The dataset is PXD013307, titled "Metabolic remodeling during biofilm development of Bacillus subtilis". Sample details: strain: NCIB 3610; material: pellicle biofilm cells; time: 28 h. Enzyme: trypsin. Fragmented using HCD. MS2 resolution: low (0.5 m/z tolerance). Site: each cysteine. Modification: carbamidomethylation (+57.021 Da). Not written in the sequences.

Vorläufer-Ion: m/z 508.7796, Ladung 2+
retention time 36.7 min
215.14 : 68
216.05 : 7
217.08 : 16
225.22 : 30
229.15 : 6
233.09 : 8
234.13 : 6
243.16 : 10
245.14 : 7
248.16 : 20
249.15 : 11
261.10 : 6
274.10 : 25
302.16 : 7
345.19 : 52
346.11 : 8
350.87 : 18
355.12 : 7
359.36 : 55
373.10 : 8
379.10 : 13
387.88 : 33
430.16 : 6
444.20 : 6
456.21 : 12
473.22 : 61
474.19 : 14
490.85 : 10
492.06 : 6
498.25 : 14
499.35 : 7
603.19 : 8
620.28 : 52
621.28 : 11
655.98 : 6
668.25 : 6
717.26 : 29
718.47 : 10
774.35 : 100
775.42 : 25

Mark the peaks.
774.35 y7+ | 215.14 a2+ | 473.22 y4+ | 359.36 y6++ | 620.28 y5+ | 345.19 y3+ | 387.88 y7++ | 717.26 y6+ | 274.10 y2+ | 775.42 y7+ isotope | 474.19 y4+ isotope | 379.10 b4-H2O+ | 456.21 y4-NH3+ | 621.28 y5+ isotope | 243.16 b2+ | 603.19 y5-NH3+ | 444.20 y8++

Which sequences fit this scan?
ELGPFQAVR
Probability: 99%

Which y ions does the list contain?
y2, y3, y4, y5, y6, y7 and y8.

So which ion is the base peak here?
m/z 774.35 is identified as y7+, representing the last 7 residues (GPFQAVR), charge 1+.

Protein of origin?
Molybdopterin molybdenumtransferase (moeA, O31703), residues 93 to 101.

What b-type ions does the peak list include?
b2.